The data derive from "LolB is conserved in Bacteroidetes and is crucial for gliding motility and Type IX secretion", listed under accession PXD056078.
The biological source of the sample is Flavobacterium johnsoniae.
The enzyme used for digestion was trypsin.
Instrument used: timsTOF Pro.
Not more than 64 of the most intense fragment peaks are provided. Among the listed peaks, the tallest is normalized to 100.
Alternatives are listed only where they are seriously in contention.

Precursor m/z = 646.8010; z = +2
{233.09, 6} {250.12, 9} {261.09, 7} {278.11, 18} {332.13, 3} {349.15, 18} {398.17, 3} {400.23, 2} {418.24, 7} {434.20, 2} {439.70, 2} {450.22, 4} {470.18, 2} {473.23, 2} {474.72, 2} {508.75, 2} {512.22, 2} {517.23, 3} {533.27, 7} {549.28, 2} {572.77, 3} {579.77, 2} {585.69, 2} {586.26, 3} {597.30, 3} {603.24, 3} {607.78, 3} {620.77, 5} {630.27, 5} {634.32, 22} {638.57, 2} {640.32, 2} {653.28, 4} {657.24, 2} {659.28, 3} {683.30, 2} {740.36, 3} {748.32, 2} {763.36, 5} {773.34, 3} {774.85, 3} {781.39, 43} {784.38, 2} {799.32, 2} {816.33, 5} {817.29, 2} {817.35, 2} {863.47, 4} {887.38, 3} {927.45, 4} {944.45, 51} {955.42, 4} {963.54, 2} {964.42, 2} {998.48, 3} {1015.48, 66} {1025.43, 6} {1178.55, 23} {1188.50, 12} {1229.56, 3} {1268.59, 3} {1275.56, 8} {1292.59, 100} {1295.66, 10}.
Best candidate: NYAYFTDRDK
Est. probability: 99%
Runners-up: none found
Molecular formula: C58H81N15O19; Theoretical neutral mass: 1291.5833 Da; Mass error: +3.2 ppm; Bonds covered: 7 of 9; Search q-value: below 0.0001; Residues the ladder does not order: R8-K10
Matched peaks: a2 (250.12); b2-17 (261.09); b2 (278.11); b3-17 (332.13); b3 (349.15); y3-18 (400.23); y3 (418.24); b4 (512.22); y4 (533.27); y5 (634.32); b5 (659.28); y6-18 (763.36); y6 (781.39); y7 (944.45); y8 (1015.48); y9 (1178.55); precursor (1292.59)